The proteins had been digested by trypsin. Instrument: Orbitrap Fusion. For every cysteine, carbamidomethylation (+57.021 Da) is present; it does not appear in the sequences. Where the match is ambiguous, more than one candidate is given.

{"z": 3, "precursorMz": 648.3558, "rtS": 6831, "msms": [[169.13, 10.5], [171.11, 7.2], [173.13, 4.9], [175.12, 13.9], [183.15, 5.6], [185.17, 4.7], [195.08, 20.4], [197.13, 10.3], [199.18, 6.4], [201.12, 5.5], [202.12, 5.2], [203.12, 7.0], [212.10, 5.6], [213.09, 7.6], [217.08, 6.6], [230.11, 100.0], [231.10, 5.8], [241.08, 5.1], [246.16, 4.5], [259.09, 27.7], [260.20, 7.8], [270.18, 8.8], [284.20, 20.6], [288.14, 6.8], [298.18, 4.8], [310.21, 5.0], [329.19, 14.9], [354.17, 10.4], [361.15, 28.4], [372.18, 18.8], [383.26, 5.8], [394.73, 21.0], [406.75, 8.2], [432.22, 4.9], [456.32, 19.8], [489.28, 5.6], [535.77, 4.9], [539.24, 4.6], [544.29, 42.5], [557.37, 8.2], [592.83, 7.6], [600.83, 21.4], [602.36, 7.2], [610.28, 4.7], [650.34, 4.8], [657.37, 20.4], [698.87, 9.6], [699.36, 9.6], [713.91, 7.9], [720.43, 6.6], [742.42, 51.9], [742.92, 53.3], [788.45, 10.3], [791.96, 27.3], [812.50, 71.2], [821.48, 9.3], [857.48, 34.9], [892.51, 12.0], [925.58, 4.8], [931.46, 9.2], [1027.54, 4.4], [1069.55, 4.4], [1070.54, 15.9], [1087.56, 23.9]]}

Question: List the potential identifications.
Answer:
1. TQMVGLLLPSDFVGRPGR (confident)

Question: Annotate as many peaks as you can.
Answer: 230.11 b2, 742.92 y14++ iso1, 742.42 y14++, 544.29 y10++, 857.48 y16++, 361.15 b3, 791.96 y15++, 1087.56 y10, 600.83 y11++, 394.73 y7++, 284.20 internal-GLL, 657.37 y12++, 1070.54 y10-NH3, 329.19 y3, 175.12 y1, 788.45 y7, 270.18 internal-VGL, 713.91 y13++, 213.09 b2-NH3, 171.11 internal-GL, 288.14 internal-MVG, 383.26 internal-VGLL, 212.10 b2-H2O, 202.12 a2, 535.77 y10-NH3++, 298.18 internal-LPS, 1069.55 y10-H2O

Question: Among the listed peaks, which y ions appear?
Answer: y1, y3, y7, y10, y11, y12, y13, y14, y15 and y16.

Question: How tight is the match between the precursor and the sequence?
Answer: That is an error of -0.1 ppm, since the calculated m/z is 648.3559.

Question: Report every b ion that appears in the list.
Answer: b2 and b3.